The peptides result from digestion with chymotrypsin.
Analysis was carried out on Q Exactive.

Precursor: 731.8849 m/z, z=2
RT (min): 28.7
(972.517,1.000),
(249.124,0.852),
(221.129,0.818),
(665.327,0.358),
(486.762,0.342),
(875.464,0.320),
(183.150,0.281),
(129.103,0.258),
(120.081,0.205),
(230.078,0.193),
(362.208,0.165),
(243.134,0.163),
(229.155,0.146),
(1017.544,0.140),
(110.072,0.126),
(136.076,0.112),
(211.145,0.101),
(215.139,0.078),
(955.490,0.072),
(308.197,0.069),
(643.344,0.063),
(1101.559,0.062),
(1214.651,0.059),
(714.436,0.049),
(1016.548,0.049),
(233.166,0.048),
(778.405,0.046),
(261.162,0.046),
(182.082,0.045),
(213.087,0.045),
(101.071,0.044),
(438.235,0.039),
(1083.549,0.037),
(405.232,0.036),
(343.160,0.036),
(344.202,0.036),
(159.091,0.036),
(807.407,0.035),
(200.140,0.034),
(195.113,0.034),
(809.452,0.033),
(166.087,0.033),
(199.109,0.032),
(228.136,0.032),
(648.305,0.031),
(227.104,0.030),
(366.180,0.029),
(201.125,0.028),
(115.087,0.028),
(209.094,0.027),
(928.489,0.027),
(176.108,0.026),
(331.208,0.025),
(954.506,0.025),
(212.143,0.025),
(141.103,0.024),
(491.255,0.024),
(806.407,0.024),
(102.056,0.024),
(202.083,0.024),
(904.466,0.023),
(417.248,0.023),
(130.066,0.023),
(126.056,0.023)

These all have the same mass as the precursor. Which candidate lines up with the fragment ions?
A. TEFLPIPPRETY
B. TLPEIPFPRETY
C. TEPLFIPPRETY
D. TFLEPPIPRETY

D
Counting the matched b and y ions gives 7 for A, 3 for B, 4 for C and 12 for D.

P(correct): 99%
Labelled peaks: 182.08: y1 | 665.33: y5 | 778.41: y6 | 875.46: y7 | 438.24: y7^2+ | 972.52: y8 | 486.76: y8^2+ | 1101.56: y9 | 1214.65: y10 | 249.12: b2 | 362.21: b3 | 491.26: b4 | 648.31: y5-NH3 | 954.51: y8-H2O | 955.49: y8-NH3 | 1083.55: y9-H2O | 221.13: a2 | 183.15: int. PI-CO | 195.11: int. PP | 199.11: int. EP-CO | 209.09: int. EP-H2O | 211.15: int. PI | 215.14: int. LE-CO | 227.10: int. EP | 233.17: int. FL-CO | 243.13: int. LE | 261.16: int. FL | 308.20: int. PPI | 102.06: imm. E | 120.08: imm. F | 136.08: imm. Y